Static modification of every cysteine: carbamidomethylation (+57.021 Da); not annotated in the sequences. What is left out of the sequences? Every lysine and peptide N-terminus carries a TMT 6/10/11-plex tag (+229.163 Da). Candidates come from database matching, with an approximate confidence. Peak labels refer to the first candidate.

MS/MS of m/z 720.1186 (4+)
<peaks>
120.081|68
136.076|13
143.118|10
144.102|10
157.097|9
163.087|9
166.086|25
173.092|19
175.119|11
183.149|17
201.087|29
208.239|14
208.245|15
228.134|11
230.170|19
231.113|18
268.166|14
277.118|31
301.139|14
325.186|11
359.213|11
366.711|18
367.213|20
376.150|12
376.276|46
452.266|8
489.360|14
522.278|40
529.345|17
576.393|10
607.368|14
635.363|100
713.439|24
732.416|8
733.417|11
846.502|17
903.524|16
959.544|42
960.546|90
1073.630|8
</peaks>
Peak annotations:
* 175.119 = y1 +R
* 529.345 = y5
* 713.439 = b5
* 120.081 = immonium F
* 230.170 = intact tag
Top candidate: LALADAGDTVEDANFVEAMADAGILR, 60%
Neutral mass: 2876.445 Da

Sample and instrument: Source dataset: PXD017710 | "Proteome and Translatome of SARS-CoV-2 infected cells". The biological material was derived from Homo sapiens. Sample details: run type: fraction series; material: cells; fraction: 3. For digestion, trypsin was used. Fragmentation was carried out by HCD, with Q Exactive HF as the instrument.